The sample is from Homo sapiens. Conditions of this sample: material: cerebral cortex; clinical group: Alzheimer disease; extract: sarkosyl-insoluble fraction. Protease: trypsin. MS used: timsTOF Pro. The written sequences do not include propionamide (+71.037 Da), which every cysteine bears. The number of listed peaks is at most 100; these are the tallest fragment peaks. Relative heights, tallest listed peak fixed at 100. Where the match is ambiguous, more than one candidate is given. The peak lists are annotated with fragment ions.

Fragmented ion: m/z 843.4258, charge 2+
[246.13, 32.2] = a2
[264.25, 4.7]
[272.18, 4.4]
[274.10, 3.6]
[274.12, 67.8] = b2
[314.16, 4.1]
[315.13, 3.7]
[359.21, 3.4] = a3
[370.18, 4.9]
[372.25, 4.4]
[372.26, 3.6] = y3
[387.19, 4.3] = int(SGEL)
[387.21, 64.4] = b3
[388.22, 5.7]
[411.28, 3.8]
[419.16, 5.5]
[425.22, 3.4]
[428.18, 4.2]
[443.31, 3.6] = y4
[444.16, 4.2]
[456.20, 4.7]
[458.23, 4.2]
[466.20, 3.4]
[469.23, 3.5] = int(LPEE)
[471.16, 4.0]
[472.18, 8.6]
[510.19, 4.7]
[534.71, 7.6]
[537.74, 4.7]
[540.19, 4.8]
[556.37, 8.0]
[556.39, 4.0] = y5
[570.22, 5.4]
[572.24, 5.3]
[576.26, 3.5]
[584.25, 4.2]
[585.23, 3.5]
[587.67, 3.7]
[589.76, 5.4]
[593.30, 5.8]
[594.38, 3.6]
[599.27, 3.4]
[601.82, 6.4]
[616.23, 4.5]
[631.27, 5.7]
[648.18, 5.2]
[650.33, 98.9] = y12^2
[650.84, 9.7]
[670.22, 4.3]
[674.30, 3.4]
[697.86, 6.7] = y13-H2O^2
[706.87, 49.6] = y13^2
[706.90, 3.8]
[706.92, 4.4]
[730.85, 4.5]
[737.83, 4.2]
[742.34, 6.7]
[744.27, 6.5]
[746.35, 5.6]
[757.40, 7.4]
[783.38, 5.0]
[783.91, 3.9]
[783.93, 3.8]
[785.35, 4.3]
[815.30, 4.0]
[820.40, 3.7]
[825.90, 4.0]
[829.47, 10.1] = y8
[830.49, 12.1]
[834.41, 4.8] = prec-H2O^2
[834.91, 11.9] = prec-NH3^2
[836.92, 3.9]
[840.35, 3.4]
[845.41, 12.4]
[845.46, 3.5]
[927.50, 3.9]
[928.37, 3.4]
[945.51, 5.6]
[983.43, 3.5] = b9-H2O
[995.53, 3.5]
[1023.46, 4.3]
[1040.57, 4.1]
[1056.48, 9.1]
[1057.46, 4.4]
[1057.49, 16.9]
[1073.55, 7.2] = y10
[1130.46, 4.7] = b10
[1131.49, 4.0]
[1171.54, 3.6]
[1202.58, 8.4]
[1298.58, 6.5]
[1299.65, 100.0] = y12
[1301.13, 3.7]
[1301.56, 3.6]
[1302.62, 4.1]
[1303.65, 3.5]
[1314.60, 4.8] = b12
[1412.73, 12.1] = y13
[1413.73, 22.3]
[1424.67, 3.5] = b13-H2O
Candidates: {"CVLPEEDSGELAKPK": "99%"}
PTMs: only the fixed ones
Elemental formula: C72H120N18O26S
Theoretical neutral mass: 1684.8342 Da
Precursor error: +1.7 ppm
Cleavages seen: 7 of 14
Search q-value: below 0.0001
Protein's organism: Homo sapiens
Neutral mass: 1684.837 Da